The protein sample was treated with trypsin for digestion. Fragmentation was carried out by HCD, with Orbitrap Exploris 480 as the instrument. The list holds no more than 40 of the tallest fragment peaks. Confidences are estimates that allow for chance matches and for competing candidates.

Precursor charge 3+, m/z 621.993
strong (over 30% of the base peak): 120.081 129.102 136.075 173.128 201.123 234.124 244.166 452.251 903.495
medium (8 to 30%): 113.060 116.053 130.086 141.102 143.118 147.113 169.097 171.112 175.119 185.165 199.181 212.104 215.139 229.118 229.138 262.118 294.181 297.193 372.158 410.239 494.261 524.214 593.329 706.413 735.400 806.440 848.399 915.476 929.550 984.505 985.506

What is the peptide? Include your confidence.
NFFDIPGGLPALQFAEK, probability 99%

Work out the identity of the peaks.
y1+ 147.113, y4+ 494.261, y6+ 735.400, y7+ 806.440, y8+ 903.495, y8++ 452.251, b2+ 262.118, b4+ 524.214, b8+ 848.399, y1-H2O+ 129.102, y1-NH3+ 130.086, a2+ 234.124, internal PGG 212.104, internal PALQ 410.239, F immonium 120.081

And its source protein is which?
Nucleoside triphosphate pyrophosphohydrolase (mazG, A0A857DFU8), residues 260 to 276.

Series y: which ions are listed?
y1, y4, y6, y7 and y8.

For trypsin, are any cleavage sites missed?
No.